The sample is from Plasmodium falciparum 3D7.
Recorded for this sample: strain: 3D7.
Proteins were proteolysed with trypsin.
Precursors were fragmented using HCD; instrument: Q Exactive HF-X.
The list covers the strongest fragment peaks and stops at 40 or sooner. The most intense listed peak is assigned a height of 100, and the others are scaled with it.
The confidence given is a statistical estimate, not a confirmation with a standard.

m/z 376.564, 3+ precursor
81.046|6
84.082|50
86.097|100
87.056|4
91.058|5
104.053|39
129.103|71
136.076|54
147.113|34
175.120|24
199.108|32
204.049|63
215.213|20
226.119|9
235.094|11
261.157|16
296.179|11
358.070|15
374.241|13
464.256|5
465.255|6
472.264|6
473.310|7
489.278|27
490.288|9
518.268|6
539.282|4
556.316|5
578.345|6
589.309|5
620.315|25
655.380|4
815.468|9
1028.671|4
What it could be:
#1 LAKENVVLNK [near certain]
Modified residues: none | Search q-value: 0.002 | Protein: Eukaryotic translation initiation factor 3 subunit A (PF3D7_1212700, Q8I5S6) | Location: 104-113 | Species: Plasmodium falciparum | Precursor neutral mass: 1126.670 Da | Order taken from the database: L1-K3, E4-N5
Assignments:
K-NH3 immonium: 84.082
L/I immonium: 86.097
N immonium: 87.056
y1-H2O+: 129.103
y1+: 147.113
y2+: 261.157
y3+: 374.241
y4+: 473.310
b5-NH3+: 539.282
b5+: 556.316
b6+: 655.380
y7+: 815.468